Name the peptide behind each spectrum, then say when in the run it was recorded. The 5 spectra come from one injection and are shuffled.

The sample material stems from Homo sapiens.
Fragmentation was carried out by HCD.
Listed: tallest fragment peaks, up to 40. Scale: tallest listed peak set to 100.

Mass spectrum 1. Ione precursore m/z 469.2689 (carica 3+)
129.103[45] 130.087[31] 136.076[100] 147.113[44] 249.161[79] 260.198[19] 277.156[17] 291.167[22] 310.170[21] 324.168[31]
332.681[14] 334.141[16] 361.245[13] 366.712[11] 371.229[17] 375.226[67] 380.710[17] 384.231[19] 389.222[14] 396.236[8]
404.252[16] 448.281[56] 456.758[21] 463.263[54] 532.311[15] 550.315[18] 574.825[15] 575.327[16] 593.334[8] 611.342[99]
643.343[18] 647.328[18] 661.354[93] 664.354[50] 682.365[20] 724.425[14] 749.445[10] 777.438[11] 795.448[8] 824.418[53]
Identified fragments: 129.103 y1-H2O | 130.087 y1-NH3 | 136.076 Imm-Y | 147.113 y1 | 249.161 internal IY-CO | 260.198 y2 | 277.156 internal IY | 332.681 b6-H2O^2+ | 361.245 y3 | 389.222 b7-H2O^2+ | 396.236 b3-H2O | 448.281 y4 | 463.263 prec-H2O^3+ | 550.315 b5-H2O | 574.825 y10^2+ | 575.327 y10^2+ 13C | 593.334 y5-H2O | 611.342 y5 | 664.354 b6-H2O | 682.365 b6 | 724.425 y6 | 777.438 b7-H2O | 795.448 b7
Possible peptides: {"EKRPGNIYSTLK": "99%"}
Eluted at 30.6 min

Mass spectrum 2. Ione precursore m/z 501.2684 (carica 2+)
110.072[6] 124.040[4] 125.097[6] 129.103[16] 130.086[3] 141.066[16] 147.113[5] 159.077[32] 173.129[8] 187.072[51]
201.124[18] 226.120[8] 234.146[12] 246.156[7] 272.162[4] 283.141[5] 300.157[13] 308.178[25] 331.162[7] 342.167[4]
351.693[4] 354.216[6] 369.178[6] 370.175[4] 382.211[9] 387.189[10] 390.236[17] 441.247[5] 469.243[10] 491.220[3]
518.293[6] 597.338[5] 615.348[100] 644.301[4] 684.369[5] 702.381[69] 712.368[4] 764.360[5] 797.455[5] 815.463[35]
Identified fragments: 129.103 y1-H2O | 130.086 y1-NH3 | 147.113 y1 | 159.077 a2 | 173.129 internal LS-CO | 187.072 b2 | 201.124 internal LS | 226.120 internal PQ | 234.146 y2 | 272.162 a3 | 283.141 internal PQG | 300.157 b3 | 308.178 y6^2+ | 351.693 y7^2+ | 369.178 b4-H2O | 370.175 internal SPQG | 382.211 internal PQGV | 387.189 b4 | 390.236 y4 | 469.243 internal PQGVS | 518.293 y5 | 597.338 y6-H2O | 615.348 y6 | 684.369 y7-H2O | 702.381 y7 | 797.455 y8-H2O | 815.463 y8
Possible peptides: {"GELSPQGVSK": "99%"}
Eluted at 27.0 min

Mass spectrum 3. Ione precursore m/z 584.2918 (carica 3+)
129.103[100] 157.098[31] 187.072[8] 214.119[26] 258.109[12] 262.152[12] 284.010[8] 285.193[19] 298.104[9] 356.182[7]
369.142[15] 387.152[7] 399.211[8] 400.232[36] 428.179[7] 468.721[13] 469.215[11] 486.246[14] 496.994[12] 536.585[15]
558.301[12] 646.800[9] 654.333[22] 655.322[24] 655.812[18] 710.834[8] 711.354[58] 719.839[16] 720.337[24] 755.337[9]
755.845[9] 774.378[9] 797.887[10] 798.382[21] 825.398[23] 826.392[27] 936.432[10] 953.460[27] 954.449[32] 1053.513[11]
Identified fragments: 129.103 a2 | 157.098 b2 | 187.072 internal EG | 214.119 b3 | 258.109 internal GEA | 262.152 y2 | 356.182 y7^2+ | 387.152 internal EGEA | 399.211 y3 | 468.721 y9-NH3^2+ | 469.215 y4-NH3 | 486.246 y4 | 646.800 y13-NH3^2+ | 654.333 y6 | 655.322 y13^2+ | 710.834 y14-H2O^2+ | 711.354 y7 | 719.839 y14^2+ | 720.337 y14^2+ 13C | 797.887 y16^2+ | 825.398 y8 | 936.432 y9-NH3 | 953.460 y9
Possible peptides: {"GVGVEGEAVQNGPASHSR": "99%"}
Eluted at 28.9 min

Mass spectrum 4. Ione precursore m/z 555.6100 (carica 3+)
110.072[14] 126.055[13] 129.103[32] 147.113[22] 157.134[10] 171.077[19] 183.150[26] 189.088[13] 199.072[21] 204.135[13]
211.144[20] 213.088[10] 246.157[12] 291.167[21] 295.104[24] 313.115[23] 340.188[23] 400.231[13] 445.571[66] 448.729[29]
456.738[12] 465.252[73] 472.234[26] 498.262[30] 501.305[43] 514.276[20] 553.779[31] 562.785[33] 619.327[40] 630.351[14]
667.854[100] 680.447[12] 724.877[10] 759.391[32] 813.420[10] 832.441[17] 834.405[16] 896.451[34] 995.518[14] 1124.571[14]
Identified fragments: 110.072 Imm-H | 129.103 y1-H2O | 147.113 y1 | 183.150 internal PL-CO | 189.088 a2 | 199.072 b2-H2O | 204.135 y2 | 211.144 internal PL | 291.167 y3 | 313.115 b3-H2O | 340.188 internal PLE | 445.571 y12^3+ | 448.729 y8^2+ | 498.262 y9^2+ | 501.305 y5 | 553.779 y10-H2O^2+ | 562.785 y10^2+ | 619.327 y11^2+ | 630.351 y6 | 667.854 y12^2+ | 724.877 y13^2+ | 759.391 y7 | 896.451 y8 | 995.518 y9 | 1124.571 y10
Possible peptides: {"ESNPLEVHEEPLSGK": "99%"}
Eluted at 38.6 min

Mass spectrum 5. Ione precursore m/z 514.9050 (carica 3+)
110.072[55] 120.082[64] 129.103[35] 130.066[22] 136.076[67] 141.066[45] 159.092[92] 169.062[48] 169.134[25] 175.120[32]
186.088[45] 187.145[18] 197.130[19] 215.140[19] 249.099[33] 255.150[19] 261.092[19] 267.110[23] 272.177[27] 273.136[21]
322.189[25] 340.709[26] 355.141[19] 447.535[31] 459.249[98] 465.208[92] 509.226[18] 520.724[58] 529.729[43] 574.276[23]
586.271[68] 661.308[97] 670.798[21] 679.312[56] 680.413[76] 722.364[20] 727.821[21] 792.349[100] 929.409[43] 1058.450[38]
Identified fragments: 110.072 Imm-H | 120.082 Imm-F | 159.092 Imm-W | 169.062 b2-NH3 | 175.120 y1 | 186.088 b2 | 249.099 internal EH-H2O | 267.110 internal EH | 322.189 y2 | 355.141 b3-NH3 | 459.249 y3 | 465.208 y7^2+ | 509.226 prec-NH3^3+ | 520.724 y8-H2O^2+ | 529.729 y8^2+ | 574.276 y4 | 586.271 y9^2+ | 661.308 y5 | 670.798 y10-NH3^2+ | 679.312 y10^2+ | 727.821 y11-NH3^2+ | 792.349 y6 | 929.409 y7 | 1058.450 y8
Possible peptides: {"ANWLEHMSDHFR": "99%"}
Eluted at 50.2 min